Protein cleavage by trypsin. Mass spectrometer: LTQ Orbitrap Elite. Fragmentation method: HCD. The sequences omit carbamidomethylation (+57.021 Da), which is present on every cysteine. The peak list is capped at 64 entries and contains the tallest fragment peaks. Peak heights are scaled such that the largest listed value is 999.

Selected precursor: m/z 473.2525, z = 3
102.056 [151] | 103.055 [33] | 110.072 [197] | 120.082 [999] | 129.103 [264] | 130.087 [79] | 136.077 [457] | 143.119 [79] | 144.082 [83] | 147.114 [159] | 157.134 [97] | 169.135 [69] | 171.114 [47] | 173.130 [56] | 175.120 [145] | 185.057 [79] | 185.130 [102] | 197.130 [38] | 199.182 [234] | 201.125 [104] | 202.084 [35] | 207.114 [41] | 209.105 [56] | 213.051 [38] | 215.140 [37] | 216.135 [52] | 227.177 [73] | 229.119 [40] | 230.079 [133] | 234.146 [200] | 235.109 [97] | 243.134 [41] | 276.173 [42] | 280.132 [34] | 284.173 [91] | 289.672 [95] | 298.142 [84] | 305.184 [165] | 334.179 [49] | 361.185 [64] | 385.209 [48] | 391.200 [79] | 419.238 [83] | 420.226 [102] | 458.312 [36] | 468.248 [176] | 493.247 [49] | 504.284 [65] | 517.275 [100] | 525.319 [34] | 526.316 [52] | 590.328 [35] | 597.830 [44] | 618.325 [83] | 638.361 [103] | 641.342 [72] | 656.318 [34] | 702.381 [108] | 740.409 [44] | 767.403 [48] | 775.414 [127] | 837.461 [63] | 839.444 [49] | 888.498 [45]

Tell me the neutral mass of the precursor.
1416.736 Da, i.e. (m/z − 1.00728) × 3.

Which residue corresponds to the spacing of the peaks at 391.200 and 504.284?
It works out to 113.084, which fits leucine or isoleucine (L/I) (residue mass 113.084).

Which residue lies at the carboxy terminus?
Lysine, K.

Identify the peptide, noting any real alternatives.
FKDIFEGLYASK
Certainty: 99%

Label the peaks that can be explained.
E immonium 102.056, F immonium 120.082, y1-18 129.103, y1-17 130.087, Y immonium 136.077, y1 147.114, y2-18 216.135, y2 234.146, b2 276.173, y3 305.184, GLY internal 334.179, b3 391.200, y4 468.248, b4 504.284, y6 638.361, y7 767.403

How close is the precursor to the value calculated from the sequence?
Referenced to the computed m/z of 473.2502, the error is +4.8 ppm.